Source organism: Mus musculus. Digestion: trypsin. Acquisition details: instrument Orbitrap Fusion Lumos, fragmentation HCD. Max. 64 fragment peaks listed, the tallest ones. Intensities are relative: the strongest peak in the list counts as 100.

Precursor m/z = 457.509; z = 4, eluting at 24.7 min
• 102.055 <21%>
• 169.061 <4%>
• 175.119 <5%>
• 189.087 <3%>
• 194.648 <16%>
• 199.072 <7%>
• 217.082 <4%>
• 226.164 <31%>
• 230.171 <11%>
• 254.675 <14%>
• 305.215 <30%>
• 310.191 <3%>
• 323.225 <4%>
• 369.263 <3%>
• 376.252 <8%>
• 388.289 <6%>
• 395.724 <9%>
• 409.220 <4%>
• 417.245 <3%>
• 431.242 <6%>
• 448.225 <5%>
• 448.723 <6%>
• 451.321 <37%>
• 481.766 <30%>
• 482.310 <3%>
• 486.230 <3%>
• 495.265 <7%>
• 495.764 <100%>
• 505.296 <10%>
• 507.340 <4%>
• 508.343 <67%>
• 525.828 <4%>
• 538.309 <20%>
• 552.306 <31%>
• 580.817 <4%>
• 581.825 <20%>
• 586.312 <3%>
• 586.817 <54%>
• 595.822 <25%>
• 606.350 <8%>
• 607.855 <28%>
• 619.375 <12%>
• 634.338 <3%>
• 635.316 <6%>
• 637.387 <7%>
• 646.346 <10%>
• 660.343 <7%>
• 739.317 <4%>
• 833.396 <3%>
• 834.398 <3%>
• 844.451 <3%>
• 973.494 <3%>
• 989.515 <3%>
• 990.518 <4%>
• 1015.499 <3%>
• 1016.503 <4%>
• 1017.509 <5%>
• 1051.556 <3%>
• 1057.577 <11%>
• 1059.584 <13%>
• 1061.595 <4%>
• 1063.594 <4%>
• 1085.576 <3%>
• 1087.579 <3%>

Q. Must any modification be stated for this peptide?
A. Yes, report a TMTpro tag on the N-terminus and a TMTpro tag on K11.

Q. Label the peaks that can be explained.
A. 102.055 (immonium E) | 189.087 (SE-CO internal) | 199.072 (SE-H2O internal) | 217.082 (SE internal) | 226.164 (y1 2+) | 254.675 (y2 2+) | 305.215 (whole tag) | 310.191 (y3-H2O 2+) | 376.252 (b1) | 395.724 (b4 2+) | 431.242 (b5 2+) | 451.321 (y1) | 486.230 (EERA internal) | 495.764 (b6 2+) | 505.296 (b2) | 508.343 (y2) | 552.306 (b7 2+) | 586.817 (b8-H2O 2+) | 595.822 (b8 2+) | 619.375 (y3-H2O) | 634.338 (b3) | 637.387 (y3) | 660.343 (b9 2+) | 844.451 (b5-NH3) | 973.494 (b6-NH3) | 990.518 (b6)

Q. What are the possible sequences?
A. [TMTpro]-AEERAELSEGK[TMTpro] [firm]

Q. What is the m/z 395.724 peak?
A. The peak at m/z 395.724 comes from b4 2+, that is, the first 4 residues (AEER), charge 2+.